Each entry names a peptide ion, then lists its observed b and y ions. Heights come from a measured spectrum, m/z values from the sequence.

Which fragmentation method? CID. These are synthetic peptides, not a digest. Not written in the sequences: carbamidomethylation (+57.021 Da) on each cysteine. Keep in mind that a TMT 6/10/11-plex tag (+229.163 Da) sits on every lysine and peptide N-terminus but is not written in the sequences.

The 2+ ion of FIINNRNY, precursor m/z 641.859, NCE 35
296.124 30 = y(2)
377.239 360 = b(1)
452.225 40 = y(3)
490.323 420 = b(2)
494.301 689 = b(6)^2
551.322 999 = b(7)^2
566.268 90 = y(4)
603.407 420 = b(3)
680.311 180 = y(5)
717.450 220 = b(4)
793.395 340 = y(6)
831.493 150 = b(5)
906.479 400 = y(7)

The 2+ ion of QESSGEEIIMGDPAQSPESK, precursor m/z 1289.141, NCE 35
376.276 10 = y(1)
463.308 50 = y(2)
487.271 30 = b(2)
574.303 20 = b(3)
661.335 20 = b(4)
689.403 180 = y(4)
718.357 20 = b(5)
776.435 110 = y(5)
847.399 80 = b(6)
904.494 30 = y(6)
975.531 20 = y(7)
976.442 180 = b(7)
1072.584 999 = y(8)
1089.526 220 = b(8)
1187.611 40 = y(9)
1202.610 240 = b(9)
1244.632 120 = y(10)
1333.651 110 = b(10)
1375.672 120 = y(11)
1390.672 40 = b(11)
1488.757 110 = y(12)
1505.699 709 = b(12)
1601.841 30 = y(13)
1602.752 20 = b(13)
1673.789 20 = b(14)
1730.883 20 = y(14)
1801.848 40 = b(15)
1888.880 30 = b(16)
1916.947 10 = y(16)

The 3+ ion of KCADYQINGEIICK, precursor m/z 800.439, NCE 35
374.233 20 = b(2)^2
376.276 120 = y(1)
409.752 10 = b(3)^2
467.265 729 = b(4)^2
536.306 450 = y(2)
548.797 120 = b(5)^2
587.428 30 = b(1)
588.336 20 = y(8)^2
612.826 939 = b(6)^2
649.390 569 = y(3)
652.366 10 = y(9)^2
669.368 549 = b(7)^2
726.389 529 = b(8)^2
733.897 20 = y(10)^2
747.459 20 = b(2)
754.900 240 = b(9)^2
762.474 350 = y(4)
819.422 999 = b(10)^2
875.964 719 = b(11)^2
891.517 80 = y(5)
932.506 330 = b(12)^2
933.523 160 = b(4)
948.539 250 = y(6)
1012.521 80 = b(13)^2
1062.582 310 = y(7)
1096.586 40 = b(5)
1175.666 100 = y(8)
1224.645 70 = b(6)
1303.724 20 = y(9)
1337.729 50 = b(7)
1466.787 90 = y(10)
1637.836 10 = b(10)

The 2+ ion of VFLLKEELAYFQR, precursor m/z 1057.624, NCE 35
303.178 30 = y(2)
329.239 200 = b(1)
399.219 30 = y(6)^2
450.246 100 = y(3)
463.740 30 = y(7)^2
476.307 480 = b(2)
589.391 390 = b(3)
594.891 60 = b(6)^2
613.309 430 = y(4)
659.413 210 = b(7)^2
684.346 420 = y(5)
702.475 350 = b(4)
706.890 180 = y(9)^2
715.955 170 = b(8)^2
751.473 669 = b(9)^2
763.432 200 = y(10)^2
797.430 999 = y(6)
819.974 180 = y(11)^2
833.005 579 = b(10)^2
893.509 949 = y(12)^2
906.539 390 = b(11)^2
926.473 719 = y(7)
970.568 739 = b(12)^2
1059.733 30 = b(5)
1188.776 639 = b(6)
1317.818 879 = b(7)
1412.774 789 = y(9)
1430.902 500 = b(8)
1501.939 410 = b(9)
1525.858 679 = y(10)
1638.942 410 = y(11)
1665.003 180 = b(10)
1786.010 430 = y(12)
1812.071 160 = b(11)
1940.130 190 = b(12)